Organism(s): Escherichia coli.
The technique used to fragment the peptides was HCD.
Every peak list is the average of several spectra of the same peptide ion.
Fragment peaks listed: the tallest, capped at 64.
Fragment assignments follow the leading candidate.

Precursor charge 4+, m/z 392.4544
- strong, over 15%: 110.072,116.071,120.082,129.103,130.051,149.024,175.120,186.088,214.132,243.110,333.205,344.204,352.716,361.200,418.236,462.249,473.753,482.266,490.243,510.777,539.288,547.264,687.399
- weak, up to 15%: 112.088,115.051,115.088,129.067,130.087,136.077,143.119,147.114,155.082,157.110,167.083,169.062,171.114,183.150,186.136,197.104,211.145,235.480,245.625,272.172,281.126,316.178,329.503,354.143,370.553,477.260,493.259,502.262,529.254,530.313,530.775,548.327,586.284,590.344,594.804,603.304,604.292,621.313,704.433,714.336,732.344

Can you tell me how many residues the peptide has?
A total of 13 residues.

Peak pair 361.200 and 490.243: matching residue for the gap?
The peaks are 129.043 apart, matching glutamate (E) with residue mass 129.043.

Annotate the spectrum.
imm(R-NH3): 112.088
internal GG: 115.051
imm(F): 120.082
imm(Y): 136.077
y1-H2O: 157.110
y1: 175.120
internal PL-CO: 183.150
internal GQ: 186.088
a2: 186.136
b2-NH3: 197.104
internal PL: 211.145
b2: 214.132
y5 3+: 235.480
internal GGQ: 243.110
b4 2+: 245.625
a3: 333.205
y5-NH3 2+: 344.204
y5 2+: 352.716
b3: 361.200
y6 2+: 418.236
a4: 462.249
y7-NH3 2+: 473.753
y3-NH3: 477.260
y7 2+: 482.266
b4: 490.243
y8-NH3 2+: 502.262
y8 2+: 510.777
b5-H2O: 529.254
internal PLYR: 530.313
y9-NH3 2+: 530.775
y9 2+: 539.288
b5: 547.264
y4-NH3: 590.344
y10-H2O 2+: 594.804
b6: 604.292
y5-NH3: 687.399
b7-H2O: 714.336
b7: 732.344

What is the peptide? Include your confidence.
RGFEGGQMPLYRR
Est. probability: 99%
Alternatives: none close

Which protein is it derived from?
Large ribosomal subunit protein uL15 (rplO, P02413), residues 48 to 60.

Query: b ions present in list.
b2, b3, b4, b5, b6 and b7.

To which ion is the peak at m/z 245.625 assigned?
The signal at m/z 245.625 corresponds to b4 2+, namely the first 4 residues (RGFE), charge 2+.

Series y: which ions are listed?
y1, y5, y6, y7, y8 and y9.